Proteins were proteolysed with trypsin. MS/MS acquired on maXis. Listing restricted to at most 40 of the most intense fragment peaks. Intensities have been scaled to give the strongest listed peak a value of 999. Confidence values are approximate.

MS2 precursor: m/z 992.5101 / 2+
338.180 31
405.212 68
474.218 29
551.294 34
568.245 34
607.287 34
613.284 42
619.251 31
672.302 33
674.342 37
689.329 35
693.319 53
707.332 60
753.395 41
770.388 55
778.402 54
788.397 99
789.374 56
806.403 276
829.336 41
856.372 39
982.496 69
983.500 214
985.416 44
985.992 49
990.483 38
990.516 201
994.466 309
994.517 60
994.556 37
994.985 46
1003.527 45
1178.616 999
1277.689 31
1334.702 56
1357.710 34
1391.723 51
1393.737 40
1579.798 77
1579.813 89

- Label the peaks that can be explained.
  {"338.180": "y2 +YR", "551.294": "y4 +NV", "753.395": "y6 +TT", "982.496": "y9 +GTA", "1178.616": "y11 +PV", "1277.689": "y12 +V", "1334.702": "y13 +G", "1391.723": "y14 +G", "1579.813": "y16 +ST", "405.212": "b3 +QYI", "707.332": "b7", "806.403": "b8 +V", "689.329": "b7-H2O", "788.397": "b8-H2O", "789.374": "b8-NH3", "983.500": "parent-H2O++"}

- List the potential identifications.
  QYISTGGVPVGTATTNVYR
Confidence: high

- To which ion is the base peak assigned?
  Identity of m/z 1178.616: y11 - the last 11 residues (PVGTATTNVYR), charge 1+.

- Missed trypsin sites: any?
  None.

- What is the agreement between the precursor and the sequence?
  Computed m/z 992.5104, giving -0.3 ppm error.